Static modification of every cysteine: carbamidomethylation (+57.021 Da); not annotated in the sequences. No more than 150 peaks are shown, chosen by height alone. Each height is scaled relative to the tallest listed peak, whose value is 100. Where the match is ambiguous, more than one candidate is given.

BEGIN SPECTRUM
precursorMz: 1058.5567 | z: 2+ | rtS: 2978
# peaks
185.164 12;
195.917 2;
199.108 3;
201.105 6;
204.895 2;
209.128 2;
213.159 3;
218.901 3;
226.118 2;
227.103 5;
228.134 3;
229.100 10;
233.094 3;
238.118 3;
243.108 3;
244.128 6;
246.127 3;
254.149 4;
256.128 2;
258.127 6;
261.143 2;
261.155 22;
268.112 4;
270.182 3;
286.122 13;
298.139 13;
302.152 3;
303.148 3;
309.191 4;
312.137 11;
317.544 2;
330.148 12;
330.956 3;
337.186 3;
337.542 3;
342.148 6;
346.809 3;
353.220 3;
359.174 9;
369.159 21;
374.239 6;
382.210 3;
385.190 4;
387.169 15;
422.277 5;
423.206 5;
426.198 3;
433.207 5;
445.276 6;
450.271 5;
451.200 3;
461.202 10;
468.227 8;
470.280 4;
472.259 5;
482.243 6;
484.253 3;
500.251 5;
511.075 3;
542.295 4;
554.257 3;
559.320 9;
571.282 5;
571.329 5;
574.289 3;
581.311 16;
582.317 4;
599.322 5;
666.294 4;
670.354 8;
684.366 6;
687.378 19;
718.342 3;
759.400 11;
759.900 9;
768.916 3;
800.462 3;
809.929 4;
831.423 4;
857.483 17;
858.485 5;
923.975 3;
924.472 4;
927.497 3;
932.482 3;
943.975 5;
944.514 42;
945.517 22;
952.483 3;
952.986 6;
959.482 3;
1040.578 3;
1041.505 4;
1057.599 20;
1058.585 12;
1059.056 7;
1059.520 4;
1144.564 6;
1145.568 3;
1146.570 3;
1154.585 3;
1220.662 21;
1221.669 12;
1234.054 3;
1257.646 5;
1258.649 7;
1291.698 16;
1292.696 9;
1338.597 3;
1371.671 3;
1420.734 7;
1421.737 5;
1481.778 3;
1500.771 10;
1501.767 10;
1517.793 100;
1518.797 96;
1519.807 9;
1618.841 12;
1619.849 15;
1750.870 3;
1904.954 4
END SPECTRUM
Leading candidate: LVGPMTPEAYISGIQNAINK (very high)
Chemical formula: C94H154N24O29S; Mass error: -2.2 ppm; Backbone bonds with an ion: 15 of 19; From protein: UAS domain-containing protein (CTHT_0011650, G0S0Y2); Protein positions: 301-320; Measured neutral mass: 2115.099 Da
Annotation:
185.164: a2+
199.108: int. TP
201.105: int. PM-CO
213.159: b2+
227.103: int. PE
228.134: int. IN
229.100: int. PM
233.094: int. MT
243.108: int. QN
244.128: y2-NH3+
254.149: int. VGP
261.155: y2+
270.182: b3+
286.122: int. GPM
298.139: int. PEA
312.137: int. PMT-H2O
330.148: int. PMT
374.239: y3+
385.190: int. VGPM
387.169: int. GPMT
445.276: y4+
461.202: int. PEAY
542.295: y5-NH3+
559.320: y5+
571.329: a6+
574.289: int. PEAYI
581.311: b6-H2O+
582.317: b6-H2O+ iso1
599.322: b6+
670.354: y6-NH3+
687.378: y6+
759.400: y14++
759.900: y14++ iso1
800.462: y7+
809.929: y15++
857.483: y8+
858.485: y8+ iso1
923.975: y17++
924.472: y17++ iso1
927.497: y9-NH3+
943.975: y18-NH3++
944.514: y9+
945.517: y9+ iso1
952.483: y18++
952.986: y18++ iso1
1040.578: y10-NH3+
1041.505: b10-H2O+
1154.585: b11-H2O+
1220.662: y11+
1221.669: y11+ iso1
1291.698: y12+
1292.696: y12+ iso1
1420.734: y13+
1421.737: y13+ iso1
1500.771: y14-NH3+
1501.767: y14-NH3+ iso1
1517.793: y14+
1518.797: y14+ iso1
1519.807: y14+ iso2
1618.841: y15+
1619.849: y15+ iso1

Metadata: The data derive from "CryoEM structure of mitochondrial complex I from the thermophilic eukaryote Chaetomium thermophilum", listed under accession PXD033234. Taxonomy: Thermochaetoides thermophila. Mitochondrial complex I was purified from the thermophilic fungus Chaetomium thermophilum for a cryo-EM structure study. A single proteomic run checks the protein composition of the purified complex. The sample: material: purified mitochondrial complex I. Digested with trypsin. The instrument in this experiment was Orbitrap Fusion Lumos; ions were fragmented by HCD.